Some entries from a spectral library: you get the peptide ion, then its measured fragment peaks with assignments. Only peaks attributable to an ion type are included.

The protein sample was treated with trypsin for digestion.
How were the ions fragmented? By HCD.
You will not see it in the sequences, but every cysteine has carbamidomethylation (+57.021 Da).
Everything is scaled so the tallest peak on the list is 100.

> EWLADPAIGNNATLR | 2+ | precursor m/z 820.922
158.092 7 y1-NH3+
159.091 18 imm. W
175.119 45 y1+
284.124 9 int(ADP)
288.134 43 a2+
288.203 7 y2+
298.117 34 b2-H2O+
300.153 13 int(LAD)
316.128 38 b2+
411.202 12 b3-H2O+
745.394 27 y7+
858.482 12 y8+
878.442 8 b8-H2O+
929.518 8 y9+
1009.550 8 y10-NH3+
1026.569 100 y10+
1141.589 9 y11+
1212.635 7 y12+
Probability correct: 99%

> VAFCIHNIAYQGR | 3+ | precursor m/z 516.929
110.072 94 imm. H
120.081 100 imm. F
133.043 33 imm. C(cam)
136.076 27 imm. Y
143.118 58 a2+
158.092 11 y1-NH3+
171.113 22 b2+
175.119 29 y1+
191.118 16 int(AF-CO)
200.140 6 int(NI-CO)
219.113 7 int(AF)
223.156 6 int(IH-CO)
228.134 8 int(NI)
232.140 9 y2+
251.150 9 int(IH)
252.109 20 int(HN)
280.111 5 int(FC-CO)
292.127 5 int(YQ)
299.170 5 int(NIA)
308.106 18 int(FC)
343.171 6 y3-NH3+
360.199 8 y3+
365.193 10 int(IHN)
379.144 12 int(AFC)
411.179 6 int(CIH)
479.746 14 y8++
523.263 16 y4+
594.299 34 y5+
707.383 23 y6+
804.404 6 y7-NH3+
821.425 48 y7+
958.483 33 y8+
1071.567 10 y9+
Probability correct: 90%
Not ruled out: VAFCLHNIAYQGR 5%

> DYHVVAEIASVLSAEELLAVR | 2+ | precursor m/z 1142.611
158.092 2 y1-NH3+
175.119 18 y1+
201.087 2 int(AE)
201.123 3 int(LS)
209.140 10 int(HV-CO)
237.134 12 int(HV)
251.102 1 a2+
257.163 2 y2-NH3+
274.186 2 y2+
288.119 2 int(SAE)
301.129 5 int(YH)
314.170 2 int(AEI)
336.203 3 int(HVV)
345.226 4 y3+
385.208 1 int(AEIA)
398.145 24 b3-H2O+
400.199 3 int(YHV)
407.241 2 int(HVVA)
416.156 100 b3+
458.311 3 y4+
487.229 6 a4+
515.225 37 b4+
571.395 6 y5+
586.297 3 a5+
614.293 12 b5+
685.330 8 b6+
700.440 5 y6+
814.375 8 b7+
900.508 3 y8+
927.469 3 b8+
987.549 4 y9+
1100.634 8 y10+
1199.706 3 y11+
1286.721 9 y12+
1357.768 17 y13+
1470.848 10 y14+
1599.916 10 y15+
1670.938 20 y16+
1751.966 1 y17-H2O+
1752.982 2 y17-NH3+
1770.001 18 y17+
1869.061 6 y18+
Probability correct: 99%

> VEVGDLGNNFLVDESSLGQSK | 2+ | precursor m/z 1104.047
201.123 71 a2+
211.106 15 b2-H2O+
229.118 100 b2+
234.144 44 y2+
272.124 33 int(VGD)
273.120 10 int(GQS)
286.139 13 int(EVG)
345.177 17 y3-NH3+
419.225 45 y4+
532.312 15 y5+
619.342 27 y6+
706.375 28 y7+
835.405 17 y8+
950.437 34 y9+
1049.517 14 y10+
1162.591 18 y11+
Probability correct: 99%